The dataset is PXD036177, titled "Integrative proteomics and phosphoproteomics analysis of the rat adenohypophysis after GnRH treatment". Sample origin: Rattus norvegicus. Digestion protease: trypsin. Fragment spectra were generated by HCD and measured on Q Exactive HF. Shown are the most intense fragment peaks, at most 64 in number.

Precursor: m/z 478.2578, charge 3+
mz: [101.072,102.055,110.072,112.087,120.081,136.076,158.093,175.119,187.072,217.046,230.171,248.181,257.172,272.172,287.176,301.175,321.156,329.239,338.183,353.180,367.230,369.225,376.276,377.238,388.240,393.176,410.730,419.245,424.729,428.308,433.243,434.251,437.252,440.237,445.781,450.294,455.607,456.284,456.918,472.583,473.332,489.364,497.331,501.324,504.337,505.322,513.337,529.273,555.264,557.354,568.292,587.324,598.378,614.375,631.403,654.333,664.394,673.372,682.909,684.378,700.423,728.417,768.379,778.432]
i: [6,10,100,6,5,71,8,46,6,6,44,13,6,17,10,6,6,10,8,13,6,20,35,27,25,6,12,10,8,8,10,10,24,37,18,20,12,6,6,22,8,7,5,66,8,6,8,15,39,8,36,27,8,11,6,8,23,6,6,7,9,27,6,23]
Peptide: [TMT6plex]-VVEGNHMVYR (confidence 99%)
PTMs: a TMT 6/10/11-plex tag on the N-terminus
Bond coverage: 9 of 9
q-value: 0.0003
Protein: Cytohesin-2 (Cyth2, P63035)
Position in protein: 346-355
Protein's organism: Rattus norvegicus
Measured neutral mass: 1431.752 Da
Assigned peaks: y1 at 175.119, y2 at 338.183, y3 at 437.252, y4 at 568.292, y5(2+) at 353.180, b1 at 329.239, b2 at 428.308, b3 at 557.354, b4 at 614.375, b5 at 728.417, b6(2+) at 433.243, y1-17 at 158.093, y2-17 at 321.156, y3-18 at 419.245, b6-17(2+) at 424.729, a5 at 700.423, parent-17(3+) at 472.583, immonium E at 102.055, immonium H at 110.072, immonium R-17 at 112.087, immonium Y at 136.076, tag ion at 230.171